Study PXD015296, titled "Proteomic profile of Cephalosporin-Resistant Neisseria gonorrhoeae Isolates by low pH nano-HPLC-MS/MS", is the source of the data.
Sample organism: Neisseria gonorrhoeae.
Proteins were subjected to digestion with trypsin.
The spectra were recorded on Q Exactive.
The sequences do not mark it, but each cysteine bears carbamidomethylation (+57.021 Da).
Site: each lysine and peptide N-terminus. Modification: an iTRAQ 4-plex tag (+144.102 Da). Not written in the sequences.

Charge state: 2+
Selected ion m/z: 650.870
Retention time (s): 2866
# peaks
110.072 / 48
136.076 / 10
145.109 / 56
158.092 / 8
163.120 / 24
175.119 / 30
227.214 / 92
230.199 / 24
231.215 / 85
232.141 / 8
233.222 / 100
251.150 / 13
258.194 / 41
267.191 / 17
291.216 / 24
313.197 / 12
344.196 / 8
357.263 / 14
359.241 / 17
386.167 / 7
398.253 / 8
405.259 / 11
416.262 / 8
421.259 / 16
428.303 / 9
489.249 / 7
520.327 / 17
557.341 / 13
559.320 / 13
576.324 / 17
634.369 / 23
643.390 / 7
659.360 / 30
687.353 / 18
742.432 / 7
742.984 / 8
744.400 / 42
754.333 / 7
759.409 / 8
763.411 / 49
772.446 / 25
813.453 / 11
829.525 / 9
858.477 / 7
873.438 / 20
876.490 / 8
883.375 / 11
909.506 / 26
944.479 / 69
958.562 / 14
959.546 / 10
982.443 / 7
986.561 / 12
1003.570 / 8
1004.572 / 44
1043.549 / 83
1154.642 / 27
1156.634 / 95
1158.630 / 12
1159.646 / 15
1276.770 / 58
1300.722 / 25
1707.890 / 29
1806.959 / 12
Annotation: whole tag = 145.109; y1-NH3 = 158.092; y1 = 175.119; a1 = 230.199; b1 = 258.194; b2 = 357.263; y3 = 359.241; AEAN internal = 386.167; b3 = 428.303; b4 = 557.341; y5 = 559.320; y7 = 744.400; b7 = 813.453; y8 = 873.438; y9 = 944.479; y10 = 1043.549
ID: LVAEANAEAIR
Estimated probability: 99%
Mods: only the fixed ones; Calculated mass: 1299.7268 Da; Share of listed intensity explained: 29%; Stretches of unproven order: A5-N6, A9-I10